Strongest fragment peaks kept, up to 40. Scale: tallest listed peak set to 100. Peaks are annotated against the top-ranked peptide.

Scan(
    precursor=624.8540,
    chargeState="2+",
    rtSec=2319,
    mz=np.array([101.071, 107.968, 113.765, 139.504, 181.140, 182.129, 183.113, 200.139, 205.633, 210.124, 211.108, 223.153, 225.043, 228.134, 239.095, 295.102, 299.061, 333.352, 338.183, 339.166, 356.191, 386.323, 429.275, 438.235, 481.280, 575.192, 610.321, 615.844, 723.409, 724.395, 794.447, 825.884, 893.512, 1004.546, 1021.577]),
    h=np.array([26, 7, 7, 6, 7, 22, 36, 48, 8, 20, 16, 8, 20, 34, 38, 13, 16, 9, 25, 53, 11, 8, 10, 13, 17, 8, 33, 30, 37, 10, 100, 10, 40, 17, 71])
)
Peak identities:
m/z 181.14: y(1)
m/z 481.28: y(4)
m/z 610.32: y(5)
m/z 723.41: y(6)
m/z 794.45: y(7)
m/z 893.51: y(8)
m/z 1021.58: y(9)
m/z 228.13: b(2)
m/z 356.19: b(3)
m/z 1004.55: y(9)-NH3
m/z 210.12: b(2)-H2O
m/z 211.11: b(2)-NH3
m/z 338.18: b(3)-H2O
m/z 339.17: b(3)-NH3
m/z 438.24: b(4)-NH3
m/z 101.07: a(1)
m/z 200.14: a(2)
m/z 615.84: prec-H2O²⁺
Top candidate: QVQVALETAQR[Label:13C(6)] (firm)
Modifications: a heavy SILAC label on R11
Chemical formula: C46[13C]6H91N17O18
Backbone bonds with an ion: 7 of 10
Protein's organism: Homo sapiens
Precursor neutral mass: 1247.693 Da
Residues the ladder does not order: Q1-V2, T8-Q10

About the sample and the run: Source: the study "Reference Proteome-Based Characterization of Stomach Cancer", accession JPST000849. The analysed material came from Homo sapiens. Quantitative proteomic characterization of stomach (gastric) cancer cell lines using a SILAC-labelled reference proteome as an internal standard. Several gastric cancer cell lines (SNU-1, SNU-5, SNU-16, MKN-45, MKN-74) were analysed with replicates and peptide fractionation. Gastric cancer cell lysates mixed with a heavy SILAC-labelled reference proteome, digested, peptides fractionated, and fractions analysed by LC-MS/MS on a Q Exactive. The sample: strain: SNU-1; material: cells; health: stomach cancer; fraction: fraction 7. Proteolysis was carried out with trypsin. Acquisition details: instrument Q Exactive, fragmentation HCD.